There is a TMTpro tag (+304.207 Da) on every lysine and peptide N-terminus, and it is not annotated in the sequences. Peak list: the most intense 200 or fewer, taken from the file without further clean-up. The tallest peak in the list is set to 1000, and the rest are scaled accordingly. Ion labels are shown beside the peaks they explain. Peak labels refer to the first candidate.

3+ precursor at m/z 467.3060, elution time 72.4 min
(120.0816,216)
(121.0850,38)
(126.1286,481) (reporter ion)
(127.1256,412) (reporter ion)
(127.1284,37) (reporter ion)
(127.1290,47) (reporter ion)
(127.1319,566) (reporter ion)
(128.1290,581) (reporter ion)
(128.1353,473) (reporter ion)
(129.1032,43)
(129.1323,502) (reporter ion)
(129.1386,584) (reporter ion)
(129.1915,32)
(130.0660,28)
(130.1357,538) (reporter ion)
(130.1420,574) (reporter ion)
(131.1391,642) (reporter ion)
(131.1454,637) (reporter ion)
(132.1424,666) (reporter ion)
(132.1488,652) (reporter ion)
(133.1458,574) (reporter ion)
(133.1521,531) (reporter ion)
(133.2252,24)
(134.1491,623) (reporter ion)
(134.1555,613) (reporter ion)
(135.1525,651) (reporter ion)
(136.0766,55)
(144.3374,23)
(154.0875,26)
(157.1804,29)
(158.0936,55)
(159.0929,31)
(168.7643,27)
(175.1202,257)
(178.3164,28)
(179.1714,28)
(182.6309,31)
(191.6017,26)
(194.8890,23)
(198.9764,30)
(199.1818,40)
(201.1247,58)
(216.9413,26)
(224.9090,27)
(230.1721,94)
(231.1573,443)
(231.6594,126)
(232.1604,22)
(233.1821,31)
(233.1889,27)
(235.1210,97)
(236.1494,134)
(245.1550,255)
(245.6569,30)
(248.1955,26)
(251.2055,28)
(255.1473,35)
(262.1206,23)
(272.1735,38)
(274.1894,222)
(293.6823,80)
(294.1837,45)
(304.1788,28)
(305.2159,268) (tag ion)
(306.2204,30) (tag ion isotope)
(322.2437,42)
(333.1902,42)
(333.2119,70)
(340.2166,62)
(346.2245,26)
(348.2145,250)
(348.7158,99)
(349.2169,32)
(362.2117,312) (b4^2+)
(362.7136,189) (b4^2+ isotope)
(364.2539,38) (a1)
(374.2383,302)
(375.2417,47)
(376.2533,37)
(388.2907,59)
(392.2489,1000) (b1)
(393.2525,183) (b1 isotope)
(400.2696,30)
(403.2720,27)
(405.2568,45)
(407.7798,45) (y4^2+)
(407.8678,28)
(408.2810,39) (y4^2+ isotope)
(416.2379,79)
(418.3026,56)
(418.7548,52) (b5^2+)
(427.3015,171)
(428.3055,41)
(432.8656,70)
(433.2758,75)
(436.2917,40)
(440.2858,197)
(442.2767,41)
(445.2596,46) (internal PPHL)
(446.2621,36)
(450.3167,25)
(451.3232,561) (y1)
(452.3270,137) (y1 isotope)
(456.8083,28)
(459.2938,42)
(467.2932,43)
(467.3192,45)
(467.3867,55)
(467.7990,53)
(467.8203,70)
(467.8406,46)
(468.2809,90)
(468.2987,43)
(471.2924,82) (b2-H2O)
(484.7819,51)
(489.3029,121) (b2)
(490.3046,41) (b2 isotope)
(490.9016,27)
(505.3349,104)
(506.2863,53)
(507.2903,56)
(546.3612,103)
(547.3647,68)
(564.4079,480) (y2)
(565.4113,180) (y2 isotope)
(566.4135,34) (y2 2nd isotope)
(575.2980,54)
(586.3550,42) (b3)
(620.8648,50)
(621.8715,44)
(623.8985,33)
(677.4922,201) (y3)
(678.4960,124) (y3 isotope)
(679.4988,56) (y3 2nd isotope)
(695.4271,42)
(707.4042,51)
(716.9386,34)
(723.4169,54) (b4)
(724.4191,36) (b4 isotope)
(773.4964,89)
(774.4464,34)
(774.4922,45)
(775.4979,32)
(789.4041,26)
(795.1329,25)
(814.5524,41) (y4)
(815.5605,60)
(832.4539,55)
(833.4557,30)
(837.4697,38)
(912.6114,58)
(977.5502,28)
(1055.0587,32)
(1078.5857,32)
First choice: SPPHLIK
Confidence in the match: 80%
Lower-ranked matches: SPPHLLK 20%
I/L variants: identical fragment masses.
Precursor neutral mass: 1398.896 Da

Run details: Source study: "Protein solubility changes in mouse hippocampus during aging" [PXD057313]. Material from Mus musculus was analysed. Experimental condition: run type: fraction series; material: hippocampus; fraction: 7. The proteins were cleaved with trypsin. Setup: Orbitrap Exploris 480, HCD.